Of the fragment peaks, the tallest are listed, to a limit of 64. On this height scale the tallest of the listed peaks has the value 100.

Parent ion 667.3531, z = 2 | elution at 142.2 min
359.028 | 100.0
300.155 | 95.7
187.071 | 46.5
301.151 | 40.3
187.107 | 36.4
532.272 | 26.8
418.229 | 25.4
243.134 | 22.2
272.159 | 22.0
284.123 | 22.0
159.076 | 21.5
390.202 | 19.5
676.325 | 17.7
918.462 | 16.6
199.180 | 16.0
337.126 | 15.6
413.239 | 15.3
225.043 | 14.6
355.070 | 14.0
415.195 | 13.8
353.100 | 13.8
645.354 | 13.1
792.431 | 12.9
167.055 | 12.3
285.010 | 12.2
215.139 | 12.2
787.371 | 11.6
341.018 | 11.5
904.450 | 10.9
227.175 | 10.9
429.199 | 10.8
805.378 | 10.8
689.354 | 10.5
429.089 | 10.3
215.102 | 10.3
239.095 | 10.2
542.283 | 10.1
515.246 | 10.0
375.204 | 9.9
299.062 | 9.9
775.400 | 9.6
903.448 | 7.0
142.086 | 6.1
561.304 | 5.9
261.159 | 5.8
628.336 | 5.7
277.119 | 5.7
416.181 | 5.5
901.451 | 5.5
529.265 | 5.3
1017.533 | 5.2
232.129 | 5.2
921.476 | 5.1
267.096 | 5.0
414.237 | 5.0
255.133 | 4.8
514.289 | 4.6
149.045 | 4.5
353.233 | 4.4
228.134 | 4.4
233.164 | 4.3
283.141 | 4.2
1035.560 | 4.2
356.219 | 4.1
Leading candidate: DAILEFLNK(+58.01)NV (75%)
Observed mass: 1332.692 Da
Annotated peaks: a2 159.08, b2 187.07, y2-NH3 215.10, y2 232.13, a3 272.16, b3 300.16, internal-ILE 356.22, internal-FLN 375.20, internal-LEF 390.20, b4 413.24, internal-LNK(+58.01) 414.24, internal-NK(+58.01)N 415.20, y3 418.23, a5 514.29, y4-NH3 515.25, y4 532.27, b5 542.28, internal-FLNK(+58.01) 561.30, y5-NH3 628.34, y5 645.35, b6 689.35, y6-NH3 775.40, y6 792.43, y7-H2O 903.45, y7-NH3 904.45, y7 921.48, y8-NH3 1017.53

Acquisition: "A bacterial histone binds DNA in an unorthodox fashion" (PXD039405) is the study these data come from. Sample details: organism: Bdellovibrio bacteriovorus; material: cells; extract: whole cell extract; method: Q Exactive, HCD, 120 min gradient. Enzyme: trypsin. The data were collected using HCD fragmentation.